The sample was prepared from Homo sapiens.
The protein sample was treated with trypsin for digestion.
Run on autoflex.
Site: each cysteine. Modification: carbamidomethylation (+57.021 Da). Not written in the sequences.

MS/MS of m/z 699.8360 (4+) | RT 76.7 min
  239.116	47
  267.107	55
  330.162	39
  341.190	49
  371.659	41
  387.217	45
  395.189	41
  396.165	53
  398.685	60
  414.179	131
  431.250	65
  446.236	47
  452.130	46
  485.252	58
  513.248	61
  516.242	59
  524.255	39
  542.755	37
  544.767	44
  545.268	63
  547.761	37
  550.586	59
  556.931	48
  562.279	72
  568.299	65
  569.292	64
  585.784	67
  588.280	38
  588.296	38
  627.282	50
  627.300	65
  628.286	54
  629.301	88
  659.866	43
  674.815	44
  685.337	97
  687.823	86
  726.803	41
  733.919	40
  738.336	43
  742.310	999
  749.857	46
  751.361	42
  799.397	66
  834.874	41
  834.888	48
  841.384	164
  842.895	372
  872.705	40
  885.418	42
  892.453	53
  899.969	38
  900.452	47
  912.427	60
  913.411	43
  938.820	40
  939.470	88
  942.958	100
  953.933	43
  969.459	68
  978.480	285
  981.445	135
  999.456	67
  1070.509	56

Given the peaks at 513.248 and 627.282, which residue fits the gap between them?
Taking the difference yields 114.034, in agreement with asparagine (N), residue mass 114.043.

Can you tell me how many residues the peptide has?
Length: 23 residues.

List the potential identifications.
HEFVNDVASLWELSTEEEIHHFK
Assignment confidence: very high, 99%

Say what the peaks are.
{"a2": 239.116, "b2": 267.107, "y5^2": 341.190, "b6^2": 371.659, "b3-H2O": 396.165, "b3": 414.179, "a4": 485.252, "b4": 513.248, "int(SLWE)": 516.242, "b10-H2O^2": 547.761, "y13^3": 562.279, "y4": 568.299, "b5": 627.282, "y11^2": 685.337, "b6": 742.310, "y12^2": 749.857, "b7": 841.384, "y13^2": 842.895, "b8": 912.427, "y7": 939.470, "y15^2": 942.958, "y16-H2O^2": 969.459, "y16^2": 978.480, "b9-H2O": 981.445, "b9": 999.456}

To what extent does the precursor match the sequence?
Against the calculated m/z of 699.8371, the error is -1.5 ppm.